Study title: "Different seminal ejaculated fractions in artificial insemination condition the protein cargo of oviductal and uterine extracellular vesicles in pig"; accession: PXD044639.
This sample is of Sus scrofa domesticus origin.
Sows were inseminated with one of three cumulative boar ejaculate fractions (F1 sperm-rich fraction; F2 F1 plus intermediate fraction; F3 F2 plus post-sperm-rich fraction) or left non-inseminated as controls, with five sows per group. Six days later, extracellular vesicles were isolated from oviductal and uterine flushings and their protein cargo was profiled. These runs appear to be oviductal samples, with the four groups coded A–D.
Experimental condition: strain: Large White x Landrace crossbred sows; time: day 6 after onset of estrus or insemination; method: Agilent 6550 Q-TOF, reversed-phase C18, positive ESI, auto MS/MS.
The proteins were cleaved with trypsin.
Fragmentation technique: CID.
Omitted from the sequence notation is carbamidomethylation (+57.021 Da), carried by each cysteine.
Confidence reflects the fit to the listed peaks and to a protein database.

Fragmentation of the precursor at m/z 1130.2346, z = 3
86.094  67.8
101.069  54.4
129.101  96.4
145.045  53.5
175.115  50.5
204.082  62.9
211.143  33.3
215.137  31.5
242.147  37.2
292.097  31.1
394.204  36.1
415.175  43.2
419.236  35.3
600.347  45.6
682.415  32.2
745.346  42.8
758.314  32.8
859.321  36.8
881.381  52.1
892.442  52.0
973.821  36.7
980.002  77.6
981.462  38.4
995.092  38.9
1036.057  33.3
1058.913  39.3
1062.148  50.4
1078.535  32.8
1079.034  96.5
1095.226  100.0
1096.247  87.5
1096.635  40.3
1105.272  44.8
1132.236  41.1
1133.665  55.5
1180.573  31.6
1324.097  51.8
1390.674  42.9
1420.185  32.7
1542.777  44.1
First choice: no reliable match